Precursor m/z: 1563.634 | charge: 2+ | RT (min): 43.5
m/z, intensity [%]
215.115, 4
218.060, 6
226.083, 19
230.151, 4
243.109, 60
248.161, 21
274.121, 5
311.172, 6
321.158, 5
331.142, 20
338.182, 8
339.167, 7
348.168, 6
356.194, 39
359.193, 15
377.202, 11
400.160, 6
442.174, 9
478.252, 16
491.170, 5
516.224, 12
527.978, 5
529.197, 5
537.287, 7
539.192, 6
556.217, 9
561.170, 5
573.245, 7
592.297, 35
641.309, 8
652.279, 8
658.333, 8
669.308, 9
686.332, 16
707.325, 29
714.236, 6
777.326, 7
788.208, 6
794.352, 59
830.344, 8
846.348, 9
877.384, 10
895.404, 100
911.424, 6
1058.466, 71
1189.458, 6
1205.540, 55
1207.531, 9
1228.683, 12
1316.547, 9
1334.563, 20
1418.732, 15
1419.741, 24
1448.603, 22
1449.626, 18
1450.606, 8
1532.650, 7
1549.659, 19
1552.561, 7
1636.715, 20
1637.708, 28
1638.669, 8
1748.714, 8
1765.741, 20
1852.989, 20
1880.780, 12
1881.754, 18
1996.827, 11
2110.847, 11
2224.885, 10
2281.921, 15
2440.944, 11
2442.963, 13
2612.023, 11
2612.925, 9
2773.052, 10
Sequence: NQLC(+57.02)GLC(+57.02)GNNDDESTNEFYTSDNTETK (99%)
Modifications: carbamidomethylation on C4 and carbamidomethylation on C7
Calculated monoisotopic mass: 3125.2462 Da
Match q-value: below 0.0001
Stretches of unproven order: N1-Q2, G8-D11, T26-K27
Annotated peaks: a2 at 215.115 | internal C(+57.02)G at 218.060 | b2-NH3 at 226.083 | y2-H2O at 230.151 | b2 at 243.109 | y2 at 248.161 | internal LC(+57.02) at 274.121 | internal LC(+57.02)G at 331.142 | b3-H2O at 338.182 | b3-NH3 at 339.167 | b3 at 356.194 | y3-H2O at 359.193 | y3 at 377.202 | y4 at 478.252 | b4 at 516.224 | b5-NH3 at 556.217 | b5 at 573.245 | y5 at 592.297 | a6 at 658.333 | b6-NH3 at 669.308 | b6 at 686.332 | y6 at 707.325 | y7-NH3 at 777.326 | y7 at 794.352 | b7 at 846.348 | y8-H2O at 877.384 | y8 at 895.404 | y9 at 1058.466 | y10 at 1205.540 | y11-H2O at 1316.547 | y11 at 1334.563 | y12 at 1448.603 | y13-NH3 at 1532.650 | y13 at 1549.659 | y14 at 1636.715 | y14 iso1 at 1637.708 | y15-NH3 at 1748.714 | y15 at 1765.741 | y16 at 1880.780 | y21 at 2440.944

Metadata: The protease used was trypsin. Method used for fragmentation: HCD.